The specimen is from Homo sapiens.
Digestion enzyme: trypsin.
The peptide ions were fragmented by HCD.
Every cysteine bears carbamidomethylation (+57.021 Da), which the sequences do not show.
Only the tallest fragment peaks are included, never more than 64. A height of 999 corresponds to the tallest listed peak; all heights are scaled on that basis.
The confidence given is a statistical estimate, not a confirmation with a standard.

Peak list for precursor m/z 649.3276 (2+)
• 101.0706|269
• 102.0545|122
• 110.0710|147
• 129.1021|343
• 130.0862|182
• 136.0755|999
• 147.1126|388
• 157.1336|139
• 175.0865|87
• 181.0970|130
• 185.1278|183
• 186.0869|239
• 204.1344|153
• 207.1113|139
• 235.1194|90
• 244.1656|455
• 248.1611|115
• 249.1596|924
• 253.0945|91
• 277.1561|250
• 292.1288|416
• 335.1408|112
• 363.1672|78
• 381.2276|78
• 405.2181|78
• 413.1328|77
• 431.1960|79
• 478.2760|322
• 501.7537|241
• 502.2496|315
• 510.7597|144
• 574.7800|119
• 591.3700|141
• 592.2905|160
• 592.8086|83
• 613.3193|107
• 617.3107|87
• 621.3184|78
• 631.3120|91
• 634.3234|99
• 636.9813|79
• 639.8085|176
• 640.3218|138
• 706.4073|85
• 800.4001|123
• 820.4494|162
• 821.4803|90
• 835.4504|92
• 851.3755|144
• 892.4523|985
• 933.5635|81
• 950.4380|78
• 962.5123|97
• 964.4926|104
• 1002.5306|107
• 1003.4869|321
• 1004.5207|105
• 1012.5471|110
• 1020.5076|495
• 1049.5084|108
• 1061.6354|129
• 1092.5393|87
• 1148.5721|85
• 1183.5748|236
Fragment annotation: Imm-Q (101.0706); Imm-E (102.0545); Imm-H (110.0710); y_1-H2O (129.1021); y_1-NH3 (130.0862); Imm-Y (136.0755); y_1 (147.1126); int QG (186.0869); int PH (235.1194); y_2 (244.1656); a_2 (249.1596); b_2 (277.1561); int YQ (292.1288); y_3 (381.2276); b_3 (405.2181); y_4 (478.2760); y_9-H2O²⁺ (501.7537); y_9-NH3²⁺ (502.2496); y_9²⁺ (510.7597); y_5 (591.3700); y_10²⁺ (592.2905); precursor-NH3²⁺ (640.3218); y_8 (892.4523); y_9-NH3 (1003.4869); y_9 (1020.5076); y_10 (1183.5748)
Top candidate: IYQGEDLPHPK isolated at M+1, high, 90%
Modified residues: none; Calculated monoisotopic mass: 1295.6510 Da; Cleavages seen: 8 of 10; Protein: Atlastin-3 (ATL3, Q6DD88); Organism: Homo sapiens; Residues the ladder does not order: G4-D6